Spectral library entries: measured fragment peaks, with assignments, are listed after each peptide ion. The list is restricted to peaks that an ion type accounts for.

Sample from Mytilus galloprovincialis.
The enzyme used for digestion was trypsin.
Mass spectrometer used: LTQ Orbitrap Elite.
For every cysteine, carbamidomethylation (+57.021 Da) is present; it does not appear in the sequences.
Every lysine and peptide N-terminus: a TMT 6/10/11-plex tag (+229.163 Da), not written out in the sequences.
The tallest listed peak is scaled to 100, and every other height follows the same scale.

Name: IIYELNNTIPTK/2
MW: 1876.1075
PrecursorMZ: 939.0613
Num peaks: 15
136.08 6 Imm-Y
230.17 100 whole tag
315.26 41 a_1
343.25 54 b_1
376.28 18 y_1
456.34 32 b_2
574.38 75 y_3
591.41 5 a_3
619.40 21 b_3
720.45 12 a_4
748.44 33 b_4
833.53 6 a_5
861.53 17 b_5
975.57 13 b_6
1089.61 12 b_7
Posterior probability: 99%

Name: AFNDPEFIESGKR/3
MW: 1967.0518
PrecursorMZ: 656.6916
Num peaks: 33
120.08 52 Imm-F
175.12 15 y_1
199.11 7 int. PE-CO
227.10 21 int. PE
230.17 64 whole tag
262.12 5 int. FN
273.21 14 a_1
301.21 23 b_1
374.17 10 int. PEF
377.15 4 int. FND
420.28 5 a_2
448.28 13 b_2
533.32 6 y_7++
562.32 20 b_3
572.37 7 y_3-NH3
589.40 3 y_3
659.40 11 y_4-NH3
676.43 27 y_4
677.35 100 b_4
774.40 5 b_5
788.45 21 y_5-NH3
805.47 11 y_5
875.45 9 a_6
901.53 10 y_6-NH3
903.44 26 b_6
918.56 9 y_6
1022.52 4 a_7
1048.59 5 y_7-NH3
1050.51 12 b_7
1065.63 14 y_7
1194.67 13 y_8
1274.69 5 y_9-NH3
1291.73 74 y_9
Posterior probability: 99%

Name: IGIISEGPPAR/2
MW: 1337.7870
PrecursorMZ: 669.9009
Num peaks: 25
102.05 3 Imm-E
175.12 25 y_1
230.17 100 whole tag
274.10 4 int. SEG
315.26 22 a_1
326.18 14 y_3-NH3
343.21 3 y_3
343.25 11 b_1
400.28 22 b_2
423.23 27 y_4-NH3
440.26 11 y_4
480.26 9 y_5-NH3
485.36 13 a_3
497.28 40 y_5
513.36 28 b_3
626.32 3 y_6
626.44 18 b_4
695.46 8 b_5-H2O
713.35 4 y_7
713.47 15 b_5
814.53 8 a_6
826.44 8 y_8
842.52 15 b_6
899.54 30 b_7
996.55 33 y_10
Posterior probability: 99%

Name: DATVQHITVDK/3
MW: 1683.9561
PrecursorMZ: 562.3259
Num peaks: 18
101.07 5 Imm-Q
110.07 50 Imm-H
230.17 100 whole tag
345.20 28 b_1
376.28 42 y_1
388.24 4 a_2
416.23 10 b_2
489.29 7 a_3
491.30 9 y_2
499.27 3 b_3-H2O
517.28 28 b_3
588.36 8 a_4
590.37 5 y_3
616.35 23 b_4
691.42 13 y_4
716.41 9 a_5
744.41 27 b_5
804.50 4 y_5
Posterior probability: 99%